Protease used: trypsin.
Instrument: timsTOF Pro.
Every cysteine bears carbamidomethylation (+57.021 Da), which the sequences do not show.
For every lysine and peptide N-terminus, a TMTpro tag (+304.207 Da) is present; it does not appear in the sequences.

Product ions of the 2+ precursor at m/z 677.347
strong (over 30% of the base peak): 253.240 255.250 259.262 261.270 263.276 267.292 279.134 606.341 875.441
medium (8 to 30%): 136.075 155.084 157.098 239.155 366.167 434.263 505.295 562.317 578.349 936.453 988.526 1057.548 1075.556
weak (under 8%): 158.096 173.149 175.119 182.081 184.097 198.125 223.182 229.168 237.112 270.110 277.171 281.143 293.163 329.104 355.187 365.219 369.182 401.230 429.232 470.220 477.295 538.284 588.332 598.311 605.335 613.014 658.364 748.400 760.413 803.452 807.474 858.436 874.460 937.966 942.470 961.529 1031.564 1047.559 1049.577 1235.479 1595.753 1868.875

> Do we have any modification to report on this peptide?
None.

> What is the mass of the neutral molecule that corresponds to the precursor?
First m/z − 1.00728, then × 2: 1352.679 Da.

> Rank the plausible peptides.
EATPGDISPY
Confidence: 0.99

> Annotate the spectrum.
182.081 y1
279.134 y2
366.167 y3
505.295 b2
606.341 b3
760.413 b5
875.441 b6
988.526 b7
1075.556 b8
588.332 b3-H2O
1057.548 b8-H2O
477.295 a2
578.349 a3
1047.559 a8
270.110 int PGD
136.075 imm Y

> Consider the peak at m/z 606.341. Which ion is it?
The peak at m/z 606.341 comes from b3, that is, the first 3 residues (EAT), charge 1+.

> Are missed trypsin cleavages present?
None present.

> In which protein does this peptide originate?
Importin-7 (Ipo7, G3I7Z8), residues 72 to 81 (shared; other genes: 1).

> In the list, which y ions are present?
y1, y2 and y3.